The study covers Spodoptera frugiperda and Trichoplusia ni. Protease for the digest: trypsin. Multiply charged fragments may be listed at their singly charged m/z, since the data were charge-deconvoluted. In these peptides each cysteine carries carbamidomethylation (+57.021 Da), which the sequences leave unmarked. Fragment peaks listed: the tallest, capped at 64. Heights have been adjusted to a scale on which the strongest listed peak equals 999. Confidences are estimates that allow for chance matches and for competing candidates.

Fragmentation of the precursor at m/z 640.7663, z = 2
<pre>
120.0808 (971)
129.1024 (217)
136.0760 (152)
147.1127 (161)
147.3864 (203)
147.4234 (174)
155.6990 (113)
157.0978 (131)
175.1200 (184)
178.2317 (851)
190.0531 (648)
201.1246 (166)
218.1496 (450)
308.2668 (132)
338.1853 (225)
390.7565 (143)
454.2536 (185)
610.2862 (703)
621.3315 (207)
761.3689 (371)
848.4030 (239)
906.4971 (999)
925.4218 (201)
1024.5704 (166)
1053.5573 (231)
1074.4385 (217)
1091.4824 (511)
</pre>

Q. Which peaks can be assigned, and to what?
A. y1+ +R = 175.1200, y2+ +Y = 338.1853, y5+ +FFE = 761.3689, y6+ +S = 848.4030, y8+ +EN = 1091.4824, b1+ +[Acetyl]-M[Oxidation] = 190.0531, immonium F = 120.0808, immonium Y = 136.0760

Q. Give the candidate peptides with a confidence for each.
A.
1. [Acetyl]-M[Oxidation]ENSFFEYR [99%]

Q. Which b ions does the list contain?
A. b1.

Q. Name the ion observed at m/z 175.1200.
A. That's y1+ at m/z 175.1200, in other words the last residue (R), charge 1+.

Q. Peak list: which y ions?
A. y1, y2, y5, y6 and y8.